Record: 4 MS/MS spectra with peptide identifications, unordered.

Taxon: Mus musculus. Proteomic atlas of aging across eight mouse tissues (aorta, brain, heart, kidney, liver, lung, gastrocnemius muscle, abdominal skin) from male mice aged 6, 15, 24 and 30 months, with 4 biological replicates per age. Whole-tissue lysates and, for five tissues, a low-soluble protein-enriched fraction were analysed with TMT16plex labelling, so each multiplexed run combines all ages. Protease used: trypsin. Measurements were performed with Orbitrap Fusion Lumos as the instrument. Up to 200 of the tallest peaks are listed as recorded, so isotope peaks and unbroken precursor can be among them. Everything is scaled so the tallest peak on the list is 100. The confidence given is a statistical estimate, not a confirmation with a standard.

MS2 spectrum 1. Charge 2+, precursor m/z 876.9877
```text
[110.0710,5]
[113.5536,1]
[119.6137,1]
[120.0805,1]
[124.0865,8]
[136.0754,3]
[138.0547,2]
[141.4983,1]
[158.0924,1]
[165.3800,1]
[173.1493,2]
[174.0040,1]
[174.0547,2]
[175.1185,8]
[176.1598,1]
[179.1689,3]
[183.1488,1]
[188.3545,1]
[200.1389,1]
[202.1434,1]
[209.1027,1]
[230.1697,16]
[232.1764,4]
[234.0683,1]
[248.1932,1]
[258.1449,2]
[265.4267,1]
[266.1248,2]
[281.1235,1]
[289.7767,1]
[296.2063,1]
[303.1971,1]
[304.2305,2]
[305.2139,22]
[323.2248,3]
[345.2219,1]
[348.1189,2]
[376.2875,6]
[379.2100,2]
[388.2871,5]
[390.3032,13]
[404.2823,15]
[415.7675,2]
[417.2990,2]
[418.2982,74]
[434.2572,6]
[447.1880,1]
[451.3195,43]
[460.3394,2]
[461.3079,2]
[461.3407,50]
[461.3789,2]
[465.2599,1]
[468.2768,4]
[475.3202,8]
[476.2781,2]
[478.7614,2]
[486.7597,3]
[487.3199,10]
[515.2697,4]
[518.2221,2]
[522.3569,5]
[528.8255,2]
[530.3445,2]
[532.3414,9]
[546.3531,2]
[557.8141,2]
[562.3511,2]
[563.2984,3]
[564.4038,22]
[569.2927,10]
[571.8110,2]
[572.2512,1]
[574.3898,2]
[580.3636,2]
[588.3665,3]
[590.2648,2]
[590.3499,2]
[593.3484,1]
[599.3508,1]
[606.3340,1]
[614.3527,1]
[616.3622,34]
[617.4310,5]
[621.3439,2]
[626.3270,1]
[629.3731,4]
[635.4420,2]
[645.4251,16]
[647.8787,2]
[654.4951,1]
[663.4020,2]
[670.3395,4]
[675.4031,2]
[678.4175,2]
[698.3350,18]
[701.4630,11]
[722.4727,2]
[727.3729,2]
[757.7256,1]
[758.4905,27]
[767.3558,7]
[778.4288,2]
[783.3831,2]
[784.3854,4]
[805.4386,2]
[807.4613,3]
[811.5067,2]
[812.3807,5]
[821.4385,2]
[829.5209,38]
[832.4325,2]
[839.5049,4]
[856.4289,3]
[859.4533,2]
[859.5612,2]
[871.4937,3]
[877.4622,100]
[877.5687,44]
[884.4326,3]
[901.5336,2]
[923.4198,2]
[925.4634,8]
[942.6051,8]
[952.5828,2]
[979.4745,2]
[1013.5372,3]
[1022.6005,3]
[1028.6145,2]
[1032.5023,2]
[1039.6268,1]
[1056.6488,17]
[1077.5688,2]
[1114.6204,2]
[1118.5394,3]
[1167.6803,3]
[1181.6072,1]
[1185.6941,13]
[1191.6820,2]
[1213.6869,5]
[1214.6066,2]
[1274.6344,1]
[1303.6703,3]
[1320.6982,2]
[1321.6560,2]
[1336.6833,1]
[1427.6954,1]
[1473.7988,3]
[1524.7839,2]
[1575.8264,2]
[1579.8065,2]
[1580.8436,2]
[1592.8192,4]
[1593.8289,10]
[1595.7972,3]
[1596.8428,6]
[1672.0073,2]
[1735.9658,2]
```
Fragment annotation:
451.3195  y1 +K(+304.21)
522.3569  y2 +A
635.4420  y3 +L
722.4727  y4 +S
434.2572  b1 +(+304.21)-E
563.2984  b2 +E
783.3831  b4 +YG
884.4326  b5 +T
1118.5394  b7 +FS
617.4310  y3-H2O
952.5828  y6-H2O
120.0805  immonium F
136.0754  immonium Y
305.2139  intact tag
Match: (+304.21)-EEYGTFSLAK(+304.21)
Confidence in the match: very likely, 90%
PTMs: a TMTpro tag on the N-terminus and a TMTpro tag on K10; Error: +1.0 ppm; Share of listed intensity explained: 11%; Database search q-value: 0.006; Protein match: Protein O-mannosyl-transferase TMEM260 (Tmem260, Q8BMD6); Location: 261-270

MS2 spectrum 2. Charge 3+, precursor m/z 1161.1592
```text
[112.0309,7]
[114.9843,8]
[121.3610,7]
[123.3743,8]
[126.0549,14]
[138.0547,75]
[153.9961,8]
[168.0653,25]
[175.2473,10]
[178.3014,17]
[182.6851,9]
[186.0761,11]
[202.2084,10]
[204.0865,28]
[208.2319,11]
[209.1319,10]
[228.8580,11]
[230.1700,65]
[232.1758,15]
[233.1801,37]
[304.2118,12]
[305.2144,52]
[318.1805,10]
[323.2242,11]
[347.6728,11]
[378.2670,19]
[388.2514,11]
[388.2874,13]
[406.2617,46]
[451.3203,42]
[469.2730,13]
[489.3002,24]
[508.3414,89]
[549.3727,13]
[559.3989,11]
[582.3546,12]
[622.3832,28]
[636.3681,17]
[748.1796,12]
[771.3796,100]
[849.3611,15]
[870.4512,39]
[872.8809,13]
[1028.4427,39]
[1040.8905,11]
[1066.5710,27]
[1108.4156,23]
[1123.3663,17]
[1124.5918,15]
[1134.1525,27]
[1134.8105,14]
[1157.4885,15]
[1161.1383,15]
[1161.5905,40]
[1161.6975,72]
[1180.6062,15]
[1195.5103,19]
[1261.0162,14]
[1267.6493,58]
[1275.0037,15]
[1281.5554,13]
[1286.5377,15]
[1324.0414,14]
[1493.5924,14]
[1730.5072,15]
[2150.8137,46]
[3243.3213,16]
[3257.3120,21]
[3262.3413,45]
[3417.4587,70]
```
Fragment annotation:
451.3203  y1 +K[+304.2071]
508.3414  y2 +G
622.3832  y3 +N
771.3796  y4 +C[+45.9877]
870.4512  y5 +V
1066.5710  y7 +PV
1180.6062  y9 +GG
1267.6493  y10 +S
1195.5103  y20++
406.2617  b1 +[+304.2071]-T
849.3611  b4 +M[+15.9949]FC[+45.9877]
489.3002  b2-CH4SO
636.3681  b3-CH4SO
1028.4427  b7-CH4SO
1157.4885  b8-CH4SO
1286.5377  b9-CH4SO
2150.8137  b17-CH4SO
378.2670  a1
305.2144  intact tag
Match: [+304.2071]-TM[+15.9949]FC[+45.9877]AGDEEGRDSC[+45.9877]QGDSGGPVVC[+45.9877]NGK[+304.2071]
Confidence in the match: very likely, 90%
Protein match: Kallikrein c (Klk5, Q9D140); Location: 229-255

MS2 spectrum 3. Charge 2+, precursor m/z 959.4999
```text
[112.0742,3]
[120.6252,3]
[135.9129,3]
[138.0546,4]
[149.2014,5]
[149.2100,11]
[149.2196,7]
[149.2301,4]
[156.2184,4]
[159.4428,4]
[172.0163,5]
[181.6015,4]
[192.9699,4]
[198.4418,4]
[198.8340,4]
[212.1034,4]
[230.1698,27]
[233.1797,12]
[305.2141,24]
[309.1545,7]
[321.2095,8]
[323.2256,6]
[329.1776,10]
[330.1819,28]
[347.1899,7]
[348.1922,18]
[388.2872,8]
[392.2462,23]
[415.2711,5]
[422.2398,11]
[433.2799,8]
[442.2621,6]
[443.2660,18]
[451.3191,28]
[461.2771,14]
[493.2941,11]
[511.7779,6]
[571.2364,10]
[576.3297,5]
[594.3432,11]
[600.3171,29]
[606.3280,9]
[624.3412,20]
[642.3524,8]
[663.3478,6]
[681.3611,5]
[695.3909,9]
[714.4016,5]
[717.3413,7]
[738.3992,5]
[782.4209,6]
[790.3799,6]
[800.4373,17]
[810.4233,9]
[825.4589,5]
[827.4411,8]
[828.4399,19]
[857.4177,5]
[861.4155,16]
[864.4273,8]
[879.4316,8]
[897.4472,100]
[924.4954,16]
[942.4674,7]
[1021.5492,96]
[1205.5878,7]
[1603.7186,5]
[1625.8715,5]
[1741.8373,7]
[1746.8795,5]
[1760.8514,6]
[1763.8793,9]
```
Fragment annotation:
451.3191  y1 +K[+304.2071]
600.3171  y2 +C[+45.9877]
827.4411  y4 +NI
924.4954  y5 +P
1021.5492  y6 +P
392.2462  b1 +[+304.2071]-S
493.2941  b2 +T
594.3432  b3 +T
695.3909  b4 +T
782.4209  b5 +S
897.4472  b6 +D
1205.5878  b9 +PPN
810.4233  y4-NH3
576.3297  b3-H2O
879.4316  b6-H2O
212.1034  PN internal
309.1545  PPN internal
422.2398  PPNI internal
571.2364  PPNIC[+45.9877] internal
305.2141  intact tag
Match: [+304.2071]-STTTSDPPNIC[+45.9877]K[+304.2071]
Confidence in the match: very likely, 90%
Protein match: Protein PRRC2C (Prrc2c, Q3TLH4); Location: 2282-2293

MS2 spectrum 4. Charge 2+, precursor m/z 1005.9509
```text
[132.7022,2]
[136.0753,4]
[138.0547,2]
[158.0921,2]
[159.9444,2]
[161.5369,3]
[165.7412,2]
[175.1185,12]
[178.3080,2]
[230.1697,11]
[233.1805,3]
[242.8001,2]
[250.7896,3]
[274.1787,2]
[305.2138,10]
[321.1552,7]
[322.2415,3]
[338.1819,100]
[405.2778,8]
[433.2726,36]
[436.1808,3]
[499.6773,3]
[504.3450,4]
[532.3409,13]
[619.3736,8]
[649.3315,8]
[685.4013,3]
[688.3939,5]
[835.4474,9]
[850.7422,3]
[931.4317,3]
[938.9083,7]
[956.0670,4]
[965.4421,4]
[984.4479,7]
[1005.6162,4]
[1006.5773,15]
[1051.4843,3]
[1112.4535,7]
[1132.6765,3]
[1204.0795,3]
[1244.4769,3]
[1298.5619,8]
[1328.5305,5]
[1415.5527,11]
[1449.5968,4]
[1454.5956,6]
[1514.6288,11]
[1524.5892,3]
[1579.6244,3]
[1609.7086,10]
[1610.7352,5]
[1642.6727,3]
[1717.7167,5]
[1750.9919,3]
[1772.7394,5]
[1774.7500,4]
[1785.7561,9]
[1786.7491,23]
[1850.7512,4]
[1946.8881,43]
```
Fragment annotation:
175.1185  y1 +R
338.1819  y2 +Y
433.2726  b1 +[+304.2071]-Q
532.3409  b2 +V
619.3736  b3 +S
835.4474  b5 +SE
984.4479  b6 +C[+45.9877]
1298.5619  b9 +QGE
158.0921  y1-NH3
321.1552  y2-NH3
436.1808  y3-NH3
649.3315  y5-CH4SO
1112.4535  y9-CH4SO
1328.5305  y11-CH4SO
1415.5527  y12-CH4SO
1514.6288  y13-CH4SO
688.3939  b4-H2O
1609.7086  b12-CH4SO
405.2778  a1
504.3450  a2
136.0753  immonium Y
305.2138  intact tag
Match: [+304.2071]-QVSSEC[+45.9877]QGEM[+15.9949]LDYR
Confidence in the match: very likely, 90%
Protein match: Golgi apparatus protein 1 (Glg1, Q61543); Location: 410-423